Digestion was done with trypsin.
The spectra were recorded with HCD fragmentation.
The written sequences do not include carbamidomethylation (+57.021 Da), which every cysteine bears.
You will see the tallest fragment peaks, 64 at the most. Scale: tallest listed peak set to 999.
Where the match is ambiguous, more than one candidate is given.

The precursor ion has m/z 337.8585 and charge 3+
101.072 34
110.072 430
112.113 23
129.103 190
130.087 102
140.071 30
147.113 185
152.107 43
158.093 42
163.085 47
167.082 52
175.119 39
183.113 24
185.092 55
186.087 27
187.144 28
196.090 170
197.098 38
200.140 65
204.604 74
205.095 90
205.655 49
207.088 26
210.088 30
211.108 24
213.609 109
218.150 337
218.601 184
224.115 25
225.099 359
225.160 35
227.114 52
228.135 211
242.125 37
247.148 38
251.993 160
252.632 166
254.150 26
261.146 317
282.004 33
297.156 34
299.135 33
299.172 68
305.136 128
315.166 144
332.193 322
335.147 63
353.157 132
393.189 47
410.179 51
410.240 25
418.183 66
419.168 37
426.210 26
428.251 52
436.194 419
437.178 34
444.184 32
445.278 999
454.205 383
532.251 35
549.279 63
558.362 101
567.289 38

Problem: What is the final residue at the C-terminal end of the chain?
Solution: That is lysine (K).

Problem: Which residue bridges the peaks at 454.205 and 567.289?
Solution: A difference of 113.084 is observed; it matches leucine or isoleucine (L/I), residue mass 113.084.

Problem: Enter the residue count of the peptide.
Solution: Length: 9 residues.

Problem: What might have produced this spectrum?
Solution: HSQTILNAK
How sure: 99%

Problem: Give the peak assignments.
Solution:
Q immonium: 101.072
H immonium: 110.072
y1-H2O: 129.103
y1-NH3: 130.087
y1: 147.113
int(NA-CO): 158.093
int(NA): 186.087
y2-H2O: 200.140
b2-H2O: 207.088
y2: 218.150
b4-H2O^2: 218.601
b2: 225.099
int(LN): 228.135
int(LNA): 299.172
y3-NH3: 315.166
y3: 332.193
b3-H2O: 335.147
b3: 353.157
a4: 426.210
y4-NH3: 428.251
b4-H2O: 436.194
b4-NH3: 437.178
y4: 445.278
b4: 454.205
b5-H2O: 549.279
y5: 558.362
b5: 567.289